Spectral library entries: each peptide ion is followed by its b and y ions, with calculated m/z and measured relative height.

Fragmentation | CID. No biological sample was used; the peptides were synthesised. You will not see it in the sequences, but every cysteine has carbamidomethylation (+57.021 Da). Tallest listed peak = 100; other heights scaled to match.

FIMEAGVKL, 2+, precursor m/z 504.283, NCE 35
260.197  20 = y2
261.160  34 = b2
359.265  2 = y3
374.207  3 = y7(2+)
392.200  4 = b3
416.287  9 = y4
430.749  2 = y8(2+)
438.736  20 = b8(2+)
487.324  8 = y5
521.243  5 = b4
592.280  6 = b5
616.366  14 = y6
649.301  3 = b6
747.407  100 = y7
748.370  82 = b7
860.491  2 = y8
876.465  17 = b8

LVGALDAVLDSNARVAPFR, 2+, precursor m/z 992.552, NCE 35
419.240  7 = y3
454.302  2 = b5
490.277  8 = y4
509.283  39 = y9(2+)
566.797  2 = y10(2+)
569.329  2 = b6
589.346  9 = y5
623.339  4 = y11(2+)
640.366  7 = b7
672.873  3 = y12(2+)
708.391  100 = y13(2+)
739.435  8 = b8
745.447  2 = y6
765.905  7 = y14(2+)
816.484  3 = y7
822.447  3 = y15(2+)
852.519  3 = b9
857.965  4 = y16(2+)
886.476  9 = y17(2+)
930.527  4 = y8
936.010  3 = y18(2+)
967.546  11 = b10
1017.559  61 = y9
1132.586  4 = y10
1168.621  1 = b12
1239.658  1 = b13
1245.670  2 = y11
1395.759  5 = b14
1494.828  4 = b15
1565.865  9 = b16
1809.986  4 = b18

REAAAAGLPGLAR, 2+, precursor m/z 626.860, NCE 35
175.119  1 = y1
246.156  3 = y2
285.653  1 = b6(2+)
286.151  8 = b2
342.214  3 = y7(2+)
357.188  5 = b3
370.706  2 = b8(2+)
416.262  2 = y4
419.233  1 = b9(2+)
428.225  6 = b4
447.743  3 = b10(2+)
499.262  9 = b5
513.314  29 = y5
539.804  7 = b12(2+)
570.299  12 = b6
683.420  21 = y7
740.405  100 = b8
754.457  20 = y8
825.494  19 = y9
894.479  22 = b10
896.531  19 = y10
967.568  48 = y11
1007.563  16 = b11
1078.600  53 = b12
1096.611  48 = y12

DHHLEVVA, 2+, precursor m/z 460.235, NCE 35
189.123  6 = y2
288.192  2 = y3
366.177  13 = b6(2+)
415.711  100 = b7(2+)
632.279  4 = b5
731.347  26 = b6
830.416  2 = b7

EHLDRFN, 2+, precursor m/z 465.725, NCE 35
267.109  35 = b2
280.129  8 = y2
380.193  19 = b3
399.698  31 = b6(2+)
401.204  35 = y6(2+)
436.230  19 = y3
495.220  2 = b4
551.257  58 = y4
651.321  2 = b5
664.341  100 = y5
798.389  4 = b6

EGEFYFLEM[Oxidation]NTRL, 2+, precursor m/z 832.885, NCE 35
288.203  8 = y2
316.114  3 = b3
389.251  6 = y3
390.189  2 = y6(2+)
446.731  3 = y7(2+)
463.182  3 = b4
503.294  15 = y4
520.266  2 = y8(2+)
601.797  5 = y9(2+)
626.246  12 = b5
650.329  33 = y5
675.332  7 = y10(2+)
739.853  5 = y11(2+)
767.338  100 = b12(2+)
773.314  18 = b6
779.372  70 = y6
886.398  18 = b7
892.456  55 = y7
1015.441  12 = b8
1039.524  86 = y8
1162.476  10 = b9
1202.587  28 = y9
1276.519  5 = b10
1349.656  10 = y10
1377.567  7 = b11